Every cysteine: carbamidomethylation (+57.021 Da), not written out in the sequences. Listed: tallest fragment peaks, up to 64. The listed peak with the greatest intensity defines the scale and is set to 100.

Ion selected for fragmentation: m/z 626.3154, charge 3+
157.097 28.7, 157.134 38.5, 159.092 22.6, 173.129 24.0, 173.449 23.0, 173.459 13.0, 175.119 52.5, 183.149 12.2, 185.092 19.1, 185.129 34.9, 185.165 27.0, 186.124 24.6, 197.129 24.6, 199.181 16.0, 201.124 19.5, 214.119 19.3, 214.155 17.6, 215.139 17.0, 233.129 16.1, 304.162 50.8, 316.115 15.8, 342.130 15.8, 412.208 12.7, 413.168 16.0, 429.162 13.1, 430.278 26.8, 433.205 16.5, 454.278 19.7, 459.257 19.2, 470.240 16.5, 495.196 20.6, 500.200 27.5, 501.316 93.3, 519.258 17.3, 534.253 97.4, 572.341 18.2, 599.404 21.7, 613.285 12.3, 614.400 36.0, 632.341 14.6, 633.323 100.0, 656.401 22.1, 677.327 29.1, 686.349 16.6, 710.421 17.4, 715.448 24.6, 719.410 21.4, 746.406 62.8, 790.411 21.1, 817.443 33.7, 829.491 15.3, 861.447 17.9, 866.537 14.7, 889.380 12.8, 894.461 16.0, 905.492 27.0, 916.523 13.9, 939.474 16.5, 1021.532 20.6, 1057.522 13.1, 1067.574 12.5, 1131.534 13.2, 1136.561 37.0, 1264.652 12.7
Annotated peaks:
633.323  y5
534.253  y4
746.406  y6
175.119  y1
304.162  y2
1136.561  y10
817.443  y7
157.097  a2
500.200  b5
1021.532  y9
185.092  b2
433.205  y3
413.168  internal PEDA
342.130  internal PED
316.115  internal EDA
1131.534  b11
429.162  b4
1264.652  y11
613.285  b6
Sequence: SPEDAIKN(+0.98)GFALVTEER (prob. 98%)
PTMs: deamidation on N8; Elemental formula: C81H129N21O30; Precursor mass error: +1.6 ppm; Bond coverage: 13 of 16; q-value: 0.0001; Residues whose order the peaks leave open: S1-P2, E3-D4, G9-F10

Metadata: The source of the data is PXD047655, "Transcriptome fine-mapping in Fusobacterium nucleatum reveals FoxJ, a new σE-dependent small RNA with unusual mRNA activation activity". The material is from Fusobacterium nucleatum subsp. nucleatum ATCC 23726. Conditions of this sample: strain: ATCC 23726; material: cells; genome: NZ_CP028109.1. Enzymatic digestion was performed using trypsin. MS/MS on Orbitrap Fusion, fragmentation by HCD.